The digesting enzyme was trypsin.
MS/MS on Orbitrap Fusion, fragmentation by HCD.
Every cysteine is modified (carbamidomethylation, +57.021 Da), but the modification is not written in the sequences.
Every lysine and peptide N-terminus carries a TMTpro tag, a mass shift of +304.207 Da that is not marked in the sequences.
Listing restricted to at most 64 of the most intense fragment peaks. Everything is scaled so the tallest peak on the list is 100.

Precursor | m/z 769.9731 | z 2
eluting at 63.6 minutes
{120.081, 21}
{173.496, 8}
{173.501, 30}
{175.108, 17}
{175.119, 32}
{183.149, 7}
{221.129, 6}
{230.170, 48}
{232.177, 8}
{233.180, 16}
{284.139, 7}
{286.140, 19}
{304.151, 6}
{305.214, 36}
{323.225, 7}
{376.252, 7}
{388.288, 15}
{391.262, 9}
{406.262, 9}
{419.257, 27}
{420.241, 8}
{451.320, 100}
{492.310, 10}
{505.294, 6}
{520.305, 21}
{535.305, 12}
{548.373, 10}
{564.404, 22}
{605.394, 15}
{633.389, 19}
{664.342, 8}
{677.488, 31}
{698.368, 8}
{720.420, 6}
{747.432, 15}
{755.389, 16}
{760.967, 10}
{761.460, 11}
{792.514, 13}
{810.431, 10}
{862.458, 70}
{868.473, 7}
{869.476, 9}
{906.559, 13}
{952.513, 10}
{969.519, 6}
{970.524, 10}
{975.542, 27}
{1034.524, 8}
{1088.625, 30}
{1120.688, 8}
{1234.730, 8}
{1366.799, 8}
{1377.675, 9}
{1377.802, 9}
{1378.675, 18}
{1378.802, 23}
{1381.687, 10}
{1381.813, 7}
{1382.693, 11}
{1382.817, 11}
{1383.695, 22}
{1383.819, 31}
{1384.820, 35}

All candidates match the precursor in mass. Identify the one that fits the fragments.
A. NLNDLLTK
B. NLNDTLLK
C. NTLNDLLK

Answer: C
The number of matched b and y ions is 4 for A, 8 for B and 13 for C.

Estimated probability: 99%
Annotation: 451.320 (y1); 564.404 (y2); 677.488 (y3); 792.514 (y4); 906.559 (y5); 1120.688 (y7); 419.257 (b1); 520.305 (b2); 633.389 (b3); 747.432 (b4); 862.458 (b5); 975.542 (b6); 1088.625 (b7); 391.262 (a1); 492.310 (a2); 605.394 (a3); 760.967 (precursor-H2O++); 761.460 (precursor-NH3++); 305.214 (cleaved tag)